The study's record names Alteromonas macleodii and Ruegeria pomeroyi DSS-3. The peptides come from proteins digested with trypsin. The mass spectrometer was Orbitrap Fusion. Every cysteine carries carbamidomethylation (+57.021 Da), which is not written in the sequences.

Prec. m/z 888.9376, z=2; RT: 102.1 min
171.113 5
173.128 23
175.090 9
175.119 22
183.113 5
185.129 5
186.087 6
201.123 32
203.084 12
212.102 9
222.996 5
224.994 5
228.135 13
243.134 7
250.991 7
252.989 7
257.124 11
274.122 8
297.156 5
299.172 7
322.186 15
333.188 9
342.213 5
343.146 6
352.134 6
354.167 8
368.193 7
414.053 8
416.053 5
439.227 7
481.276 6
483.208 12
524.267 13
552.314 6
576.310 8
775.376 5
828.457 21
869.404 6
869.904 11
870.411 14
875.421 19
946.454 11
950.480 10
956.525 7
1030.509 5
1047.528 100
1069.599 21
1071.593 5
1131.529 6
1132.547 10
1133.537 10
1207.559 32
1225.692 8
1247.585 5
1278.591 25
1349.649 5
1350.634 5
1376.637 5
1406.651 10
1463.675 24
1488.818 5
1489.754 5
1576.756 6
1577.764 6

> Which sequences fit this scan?
  TVIGGAACPPSMIAEFR (high)

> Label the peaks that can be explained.
171.11 = internal IG | 173.13 = a2 | 175.12 = y1 | 183.11 = b2-H2O | 185.13 = internal IA | 186.09 = internal GGA | 201.12 = b2 | 228.14 = internal IGG | 257.12 = internal GGAA | 299.17 = internal IGGA | 322.19 = y2 | 481.28 = b6-H2O | 524.27 = y9++ | 552.31 = b7-H2O | 950.48 = y8 | 1030.51 = y9-NH3 | 1047.53 = y9 | 1207.56 = y10 | 1278.59 = y11 | 1406.65 = y13 | 1463.68 = y14 | 1576.76 = y15 | 1577.76 = y15 M+1
Likely co-fragmented peptide: MAASAADVINLDLEDSVAPSDKDSAR [z=3] - 203.08 = b2 | 274.12 = b3 | 333.19 = y3 | 576.31 = y5 | 875.42 = y8 | 946.45 = y9 | 1247.59 = y12